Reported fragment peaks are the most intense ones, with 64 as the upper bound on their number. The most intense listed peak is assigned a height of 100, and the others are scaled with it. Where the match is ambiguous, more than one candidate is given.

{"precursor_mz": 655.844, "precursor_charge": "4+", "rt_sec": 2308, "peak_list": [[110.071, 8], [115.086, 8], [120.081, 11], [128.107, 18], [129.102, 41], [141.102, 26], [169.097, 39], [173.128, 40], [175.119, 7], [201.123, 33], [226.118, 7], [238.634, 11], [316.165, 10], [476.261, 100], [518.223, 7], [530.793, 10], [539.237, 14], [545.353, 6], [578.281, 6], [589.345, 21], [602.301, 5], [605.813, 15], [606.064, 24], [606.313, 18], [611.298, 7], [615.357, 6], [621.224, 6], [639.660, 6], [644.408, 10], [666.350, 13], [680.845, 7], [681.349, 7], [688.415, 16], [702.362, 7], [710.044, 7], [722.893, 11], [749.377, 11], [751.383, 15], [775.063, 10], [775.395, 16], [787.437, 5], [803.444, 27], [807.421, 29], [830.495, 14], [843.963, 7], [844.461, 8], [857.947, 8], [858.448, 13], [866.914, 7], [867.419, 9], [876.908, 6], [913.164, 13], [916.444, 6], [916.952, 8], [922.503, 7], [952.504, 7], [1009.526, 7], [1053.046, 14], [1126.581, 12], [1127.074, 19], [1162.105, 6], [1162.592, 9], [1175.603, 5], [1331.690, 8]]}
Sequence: VTPAFSDCINKLGVDEKDVIPFGR, very high, 99%
Modifications: none | Theoretical neutral mass: 2619.3367 Da | Intensity explained: 67% | Backbone bonds with an ion: 15 of 23 | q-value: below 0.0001 | Measured neutral mass: 2619.347 Da | Order not shown by the fragments: V1-T2, D7-I9, N10-K11, G13-V14, E16-K17, P21-G23
Marked peaks: 175.119 = y1, 476.261 = y4, 238.634 = y4^2, 589.345 = y5, 688.415 = y6, 803.444 = y7, 530.793 = y9^2, 1175.603 = y10, 1331.690 = y12, 666.350 = y12^2, 722.893 = y13^2, 843.963 = y15^2, 1009.526 = y18^2, 1053.046 = y19^2, 702.362 = y19^3, 1126.581 = y20^2, 751.383 = y20^3, 1162.105 = y21^2, 775.063 = y21^3, 807.421 = y22^3, 605.813 = y22^4, 201.123 = b2, 173.128 = a2, 141.102 = internal PA-CO, 169.097 = internal PA, 316.165 = internal PAF, 518.223 = internal PAFSD, 120.081 = imm F, 606.064 = y22^4 13C, 606.313 = y22^4 13C2, 775.395 = y21^3 13C, 844.461 = y15^2 13C, 1127.074 = y20^2 13C

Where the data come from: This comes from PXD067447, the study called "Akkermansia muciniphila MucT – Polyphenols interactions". Sample organism: Akkermansia muciniphila ATCC BAA-835. Sample conditions: strain: MucT (ATCC BAA-835); material: cells; medium: basal medium; treatment: vehicle control; time: 21 h. Digest: trypsin. Instrument: Orbitrap Exploris 480 (fragmentation by HCD).